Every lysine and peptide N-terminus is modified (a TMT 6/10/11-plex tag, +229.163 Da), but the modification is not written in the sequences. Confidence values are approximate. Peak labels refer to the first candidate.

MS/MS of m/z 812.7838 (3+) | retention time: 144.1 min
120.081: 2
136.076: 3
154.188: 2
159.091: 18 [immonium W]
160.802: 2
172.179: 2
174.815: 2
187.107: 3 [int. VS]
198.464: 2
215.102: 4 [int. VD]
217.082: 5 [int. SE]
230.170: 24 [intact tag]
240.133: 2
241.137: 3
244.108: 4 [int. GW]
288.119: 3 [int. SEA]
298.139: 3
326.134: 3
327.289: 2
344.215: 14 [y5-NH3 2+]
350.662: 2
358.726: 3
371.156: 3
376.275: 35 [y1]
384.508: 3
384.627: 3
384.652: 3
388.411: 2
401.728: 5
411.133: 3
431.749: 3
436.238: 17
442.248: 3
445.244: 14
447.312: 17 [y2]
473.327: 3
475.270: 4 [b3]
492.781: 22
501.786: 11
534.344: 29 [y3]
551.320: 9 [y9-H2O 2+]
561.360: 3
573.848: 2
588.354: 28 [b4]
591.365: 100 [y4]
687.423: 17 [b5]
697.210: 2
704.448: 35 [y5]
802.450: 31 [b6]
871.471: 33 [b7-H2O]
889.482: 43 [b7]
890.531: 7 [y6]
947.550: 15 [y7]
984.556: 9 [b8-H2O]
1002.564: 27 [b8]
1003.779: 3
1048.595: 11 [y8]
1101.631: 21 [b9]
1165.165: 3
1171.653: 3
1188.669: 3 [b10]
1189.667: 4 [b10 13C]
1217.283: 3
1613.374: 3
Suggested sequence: SASLVDSLVSEATGWLGSAK
Probability: 99%
Modifications: only the fixed ones; Chemical formula: C102[13C]8H180N24[15N]2O35; Calculated monoisotopic mass: 2435.3313 Da; Error: -0.7 ppm; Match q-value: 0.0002; Protein match: Synapse-associated protein of 47 kDa (Sap47, Q960T2)

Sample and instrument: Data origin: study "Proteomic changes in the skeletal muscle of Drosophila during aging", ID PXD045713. The sample material stems from Drosophila melanogaster. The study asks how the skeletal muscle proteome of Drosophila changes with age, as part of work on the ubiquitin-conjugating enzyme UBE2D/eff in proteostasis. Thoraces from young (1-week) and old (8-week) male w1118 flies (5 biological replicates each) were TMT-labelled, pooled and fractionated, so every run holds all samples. Sample details: run type: fraction series; strain: w1118; material: thorax (skeletal muscle), male; mixed conditions: age 1 week and 8 weeks; fraction: 10. The enzyme used for digestion was trypsin. The spectra come from Orbitrap Fusion, and fragmentation was by HCD.